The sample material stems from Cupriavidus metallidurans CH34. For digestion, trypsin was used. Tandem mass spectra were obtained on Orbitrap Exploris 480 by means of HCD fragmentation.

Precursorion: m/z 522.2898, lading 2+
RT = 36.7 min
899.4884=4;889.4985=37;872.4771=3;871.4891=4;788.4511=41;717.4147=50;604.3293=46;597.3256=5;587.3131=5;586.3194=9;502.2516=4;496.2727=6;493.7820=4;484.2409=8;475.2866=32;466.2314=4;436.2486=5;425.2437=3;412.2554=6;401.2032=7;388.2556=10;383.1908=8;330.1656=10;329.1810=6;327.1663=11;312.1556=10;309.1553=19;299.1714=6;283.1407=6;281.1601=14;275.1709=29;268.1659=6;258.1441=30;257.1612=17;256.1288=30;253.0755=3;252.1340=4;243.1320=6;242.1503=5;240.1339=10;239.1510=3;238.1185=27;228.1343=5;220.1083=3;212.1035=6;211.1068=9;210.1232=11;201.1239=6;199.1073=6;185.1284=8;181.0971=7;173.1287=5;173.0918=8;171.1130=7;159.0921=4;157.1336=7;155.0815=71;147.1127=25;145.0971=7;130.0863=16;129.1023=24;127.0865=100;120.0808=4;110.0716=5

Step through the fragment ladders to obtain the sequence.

Precursor: m/z 522.2898; charge: 2+; neutral mass: 1042.565 Da.

y series, read from the C-terminus, starting from water plus a proton (19.018):
y1 147.1127: +128.0949 = K
y2 275.1709: +128.0582 = Q
y3 388.2556: +113.0847 = L/I
y4 475.2866: +87.0310 = S
y5 604.3293: +129.0427 = E
y6 717.4147: +113.0854 = L/I
y7 788.4511: +71.0364 = A
y8 889.4985: +101.0474 = T
Subtract the last y ion from the whole peptide (MH+): 154.07 = a gap that fits G + P (order open)

From the N-terminus, the b series, with one proton (1.007) as its origin:
b2 155.0815: +154.0742 = a gap that fits G + P (order open)
b3 256.1288: +101.0473 = T
b4 327.1663: +71.0375 = A

The steps fix [154.0742 Da]TALESLQK, where a mass stands for residues that they leave open. I and L are not distinguished.

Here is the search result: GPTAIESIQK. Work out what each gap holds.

154.0742 Da is GP, whose residues add up to 154.074.
Total: 1042.566 Da calculated, 1042.565 Da from the precursor.

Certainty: firm
Fragment matches:
147.1127,y1
275.1709,y2
388.2556,y3
475.2866,y4
604.3293,y5
717.4147,y6
788.4511,y7
889.4985,y8
493.7820,y9++
155.0815,b2
256.1288,b3
327.1663,b4
129.1023,y1-H2O
130.0863,y1-NH3
257.1612,y2-H2O
258.1441,y2-NH3
586.3194,y5-H2O
871.4891,y8-H2O
872.4771,y8-NH3
436.2486,y8-H2O++
238.1185,b3-H2O
309.1553,b4-H2O
127.0865,a2
228.1343,a3
299.1714,a4
145.0971,internal-TA-CO
157.1336,internal-AI-CO
171.1130,internal-PT-CO
173.0918,internal-TA
173.1287,internal-SI-CO
181.0971,internal-PT-H2O
185.1284,internal-AI
199.1073,internal-PT
201.1239,internal-SI
242.1503,internal-IQ
243.1320,internal-IE
312.1556,internal-IES-H2O
329.1810,internal-SIQ
330.1656,internal-IES
401.2032,internal-AIES